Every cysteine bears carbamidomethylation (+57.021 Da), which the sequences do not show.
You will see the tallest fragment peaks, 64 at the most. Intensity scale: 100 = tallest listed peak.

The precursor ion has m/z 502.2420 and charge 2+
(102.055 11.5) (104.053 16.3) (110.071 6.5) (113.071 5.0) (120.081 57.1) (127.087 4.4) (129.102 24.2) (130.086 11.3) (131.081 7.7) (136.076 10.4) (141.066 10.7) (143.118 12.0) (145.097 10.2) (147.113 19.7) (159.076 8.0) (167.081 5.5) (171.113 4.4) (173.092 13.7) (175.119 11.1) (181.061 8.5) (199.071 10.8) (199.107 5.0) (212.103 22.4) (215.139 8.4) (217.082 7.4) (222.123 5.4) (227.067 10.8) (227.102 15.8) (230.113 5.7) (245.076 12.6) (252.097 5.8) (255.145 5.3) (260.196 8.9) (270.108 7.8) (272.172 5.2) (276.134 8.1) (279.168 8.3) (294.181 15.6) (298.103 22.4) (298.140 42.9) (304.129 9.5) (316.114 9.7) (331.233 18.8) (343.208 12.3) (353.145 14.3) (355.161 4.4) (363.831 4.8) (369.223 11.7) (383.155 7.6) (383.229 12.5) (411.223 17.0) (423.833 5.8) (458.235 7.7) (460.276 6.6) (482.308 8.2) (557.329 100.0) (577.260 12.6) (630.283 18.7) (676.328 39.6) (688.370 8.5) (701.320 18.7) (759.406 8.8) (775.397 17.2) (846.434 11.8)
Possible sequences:
1) EDAMPEALK, 99%
Modified residues: none
Molecular formula: C42H70N10O16S
Precursor error: +0.2 ppm
Bond coverage: 7 of 8
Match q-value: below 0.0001
Taxon: Homo sapiens
Order not fixed by the main ion series: E1-D2
Assigned peaks:
102.06	a1
104.05	immonium M
129.10	y1-H2O
130.09	y1-NH3
147.11	y1
217.08	a2
227.07	b2-H2O
245.08	b2
260.20	y2
279.17	y5²⁺
298.10	b3-H2O
298.14	PEA internal
316.11	b3
331.23	y3
411.22	PEAL internal
460.28	y4
557.33	y5
688.37	y6
759.41	y7

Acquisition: Sample: Homo sapiens. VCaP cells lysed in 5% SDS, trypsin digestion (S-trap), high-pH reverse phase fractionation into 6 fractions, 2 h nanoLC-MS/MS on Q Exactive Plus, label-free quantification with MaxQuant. Sample details: strain: VCaP; material: prostate cancer cell line. The proteins underwent trypsin digestion. The mass spectrometer used was Q Exactive Plus, with HCD as the fragmentation method.